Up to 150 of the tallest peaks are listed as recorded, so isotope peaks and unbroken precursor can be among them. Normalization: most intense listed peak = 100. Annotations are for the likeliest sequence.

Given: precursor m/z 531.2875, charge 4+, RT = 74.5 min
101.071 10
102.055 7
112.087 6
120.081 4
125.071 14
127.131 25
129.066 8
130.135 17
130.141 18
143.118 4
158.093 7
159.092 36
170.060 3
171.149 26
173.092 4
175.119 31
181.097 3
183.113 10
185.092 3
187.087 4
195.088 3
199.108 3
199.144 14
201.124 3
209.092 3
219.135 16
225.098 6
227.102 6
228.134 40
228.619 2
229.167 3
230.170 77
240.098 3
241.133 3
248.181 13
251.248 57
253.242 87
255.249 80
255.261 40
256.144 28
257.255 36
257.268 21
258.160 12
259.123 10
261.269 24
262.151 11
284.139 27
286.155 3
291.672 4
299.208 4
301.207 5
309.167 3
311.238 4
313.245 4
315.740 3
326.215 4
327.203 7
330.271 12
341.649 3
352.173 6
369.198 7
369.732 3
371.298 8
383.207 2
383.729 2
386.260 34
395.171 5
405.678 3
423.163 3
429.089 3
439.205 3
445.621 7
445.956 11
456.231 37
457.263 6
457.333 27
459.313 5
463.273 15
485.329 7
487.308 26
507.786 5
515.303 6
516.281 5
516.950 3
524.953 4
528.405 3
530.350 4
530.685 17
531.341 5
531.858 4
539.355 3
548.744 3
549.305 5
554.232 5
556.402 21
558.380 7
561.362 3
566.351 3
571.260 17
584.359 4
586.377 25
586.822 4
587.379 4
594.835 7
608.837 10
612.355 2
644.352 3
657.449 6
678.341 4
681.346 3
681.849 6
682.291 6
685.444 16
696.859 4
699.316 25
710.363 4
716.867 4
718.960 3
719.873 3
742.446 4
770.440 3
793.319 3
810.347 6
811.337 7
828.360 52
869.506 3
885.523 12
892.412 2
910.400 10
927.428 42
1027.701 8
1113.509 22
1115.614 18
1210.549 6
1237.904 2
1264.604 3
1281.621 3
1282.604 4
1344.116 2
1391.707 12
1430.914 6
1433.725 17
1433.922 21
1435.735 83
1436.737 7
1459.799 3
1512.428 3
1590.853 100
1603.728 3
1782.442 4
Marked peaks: 101.071: a2 | 102.055: immonium E | 112.087: immonium R-NH3 | 127.131: reporter ion | 130.135: reporter ion | 130.141: reporter ion | 158.093: y1-NH3 | 159.092: immonium W | 175.119: y1 | 228.134: b3 | 228.619: y4^2+ | 230.170: whole tag | 299.208: a4 | 327.203: b4 | 341.649: y6-NH3^2+ | 352.173: y3-NH3 | 369.198: y3 | 383.207: internal PWV | 405.678: y7-H2O^2+ | 439.205: y4-NH3 | 456.231: y4 | 548.744: y9-NH3^2+ | 554.232: y5-NH3 | 556.402: internal VVK[+229.1629] | 566.351: internal K[+229.1629]EP-H2O | 571.260: y5 | 584.359: internal K[+229.1629]EP | 586.377: internal VK[+229.1629]E | 587.379: internal VK[+229.1629]E M+1 | 682.291: y6-NH3 | 685.444: internal VVK[+229.1629]E | 699.316: y6 | 770.440: internal K[+229.1629]EPW | 810.347: y7-H2O | 811.337: y7-NH3 | 828.360: y7 | 910.400: y8-NH3 | 927.428: y8 | 1113.509: y9
What it could be:
- GAVVVK[+229.1629]EPWVEQDSHGR | 99%
Modified residues: a TMT 6/10/11-plex tag on K6
Formula: C91[13C]4H149N26[15N]O28
Theoretical neutral mass: 2121.1170 Da
Precursor mass error: +1.8 ppm
Backbone bonds with an ion: 10 of 16

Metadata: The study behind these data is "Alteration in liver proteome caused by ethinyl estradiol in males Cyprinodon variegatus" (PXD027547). The sample material stems from Cyprinodon variegatus. Recorded for this sample: run type: fraction series; material: liver; sex: male; TMT mix: 5 ethinyl estradiol 100 ng/L pools and 5 solvent control (DMSO) pools; time: 7 days exposure. Enzyme used for proteolysis: trypsin. Data acquired on LTQ Orbitrap Elite.